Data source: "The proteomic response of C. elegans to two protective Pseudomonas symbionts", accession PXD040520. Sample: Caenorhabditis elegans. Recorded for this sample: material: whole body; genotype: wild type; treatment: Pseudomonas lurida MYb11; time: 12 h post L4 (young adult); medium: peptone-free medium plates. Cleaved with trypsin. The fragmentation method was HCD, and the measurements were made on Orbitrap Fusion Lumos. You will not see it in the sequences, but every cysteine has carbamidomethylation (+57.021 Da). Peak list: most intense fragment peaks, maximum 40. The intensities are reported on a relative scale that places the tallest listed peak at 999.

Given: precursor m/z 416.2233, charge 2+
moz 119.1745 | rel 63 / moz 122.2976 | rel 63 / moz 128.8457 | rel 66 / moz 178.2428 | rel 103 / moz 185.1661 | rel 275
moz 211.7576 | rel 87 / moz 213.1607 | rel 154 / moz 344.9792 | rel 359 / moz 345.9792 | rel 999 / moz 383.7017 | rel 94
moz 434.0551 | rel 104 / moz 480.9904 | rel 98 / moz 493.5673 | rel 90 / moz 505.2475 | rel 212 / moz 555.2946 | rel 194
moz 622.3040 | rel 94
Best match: IVNPNM(ox)K (confidence 90%)
Calculated mass: 830.4320 Da; Precursor mass error: +0.0 ppm; Share of listed intensity explained: 21%; Bond coverage: 2 of 6; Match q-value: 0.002
Fragment matches: 505.2475 -> y4 | 213.1607 -> b2 | 185.1661 -> a2